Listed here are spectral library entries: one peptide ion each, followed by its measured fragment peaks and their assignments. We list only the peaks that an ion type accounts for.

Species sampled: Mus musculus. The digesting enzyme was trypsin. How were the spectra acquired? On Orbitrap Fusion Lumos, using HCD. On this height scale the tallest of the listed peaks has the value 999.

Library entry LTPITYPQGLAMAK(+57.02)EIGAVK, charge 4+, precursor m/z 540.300
183.148 980 int(PI-CO)
187.143 548 a2
211.143 513 int(PI)
215.137 318 b2
226.117 599 int(PQ)
242.149 162 int(GLA)
283.140 150 int(PQG)
294.180 505 b3-H2O
312.190 503 b3
374.239 215 y4
436.760 149 y8^2
475.251 329 int(PITY)
490.609 182 y14^3
502.282 316 y9^2
508.313 194 b5-H2O
537.800 567 y10^2
616.361 180 y6
622.852 784 y12^2
671.370 294 b6-H2O
677.875 167 y13-H2O^2
678.370 222 y13-NH3^2
735.405 999 y14^2
801.477 186 y7
816.934 217 y15^2
872.517 308 y8
1003.554 280 y9
1074.588 470 y10
1244.689 247 y12
ID confidence: 90%

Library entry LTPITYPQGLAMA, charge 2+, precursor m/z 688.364
136.075 104 imm. Y
187.143 400 a2
203.083 381 y2-H2O
215.138 558 b2
221.094 999 y2
242.149 226 int(GLA)
283.139 353 int(PQG)
292.131 163 y3
294.180 997 b3-H2O
299.170 66 int(QGL)
312.190 681 b3
360.190 114 int(ITY-H2O)
373.189 95 int(GLAM)
378.200 86 int(ITY)
396.222 643 int(PQGL)
397.279 79 a4
413.236 64 int(TPIT)
425.274 129 b4
467.259 664 int(PQGLA)
475.253 323 int(PITY)
508.311 157 b5-H2O
526.321 159 b5
598.299 364 int(PQGLAM)
671.373 412 b6-H2O
700.362 174 int(PITYPQ)
850.407 315 y8
953.502 164 b9-H2O
971.513 385 b9
1066.584 91 b10-H2O
1084.598 111 b10
1137.623 152 b11-H2O
1155.634 167 b11
ID confidence: 99%